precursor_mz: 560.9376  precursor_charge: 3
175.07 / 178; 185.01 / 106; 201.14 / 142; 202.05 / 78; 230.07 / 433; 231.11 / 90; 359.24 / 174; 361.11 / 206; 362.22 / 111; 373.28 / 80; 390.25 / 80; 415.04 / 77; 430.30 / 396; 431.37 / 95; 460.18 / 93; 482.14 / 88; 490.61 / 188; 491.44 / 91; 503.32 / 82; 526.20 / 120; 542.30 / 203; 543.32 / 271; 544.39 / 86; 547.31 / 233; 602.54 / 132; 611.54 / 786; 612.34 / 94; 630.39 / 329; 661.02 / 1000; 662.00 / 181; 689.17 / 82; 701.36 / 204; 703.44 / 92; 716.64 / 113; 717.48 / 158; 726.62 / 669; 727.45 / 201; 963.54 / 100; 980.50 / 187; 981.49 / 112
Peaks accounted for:
175.07: y1
359.24: y3
430.30: y4
630.39: y6
547.31: y11 2+
611.54: y12 2+
661.02: y13 2+
726.62: y14 2+
230.07: b2
361.11: b3
460.18: b4
526.20: b10 2+
542.30: y5-NH3
717.48: y14-H2O 2+
490.61: y10 2+ or b9 2+
701.36: y7 or b6
980.50: y10 or b9
431.37: y4 iso1
Putative peptide: DNMVQIAADAAEAAIR with a sodium ion in place of a proton (+21.982 Da) (unlocalised) [strong]
Measured neutral mass: 1679.791 Da

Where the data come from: Experimental condition: organism: enrichment culture (Acetobacterium wieringae and Comamonas sp.); material: cells; medium: H2/bicarbonate minimal medium; treatment: no isoprene; time: 10 days. Protease: trypsin. MS instrument: Orbitrap Fusion Lumos | fragmentation: HCD. The fragment scans are low resolution (about ±0.5 m/z).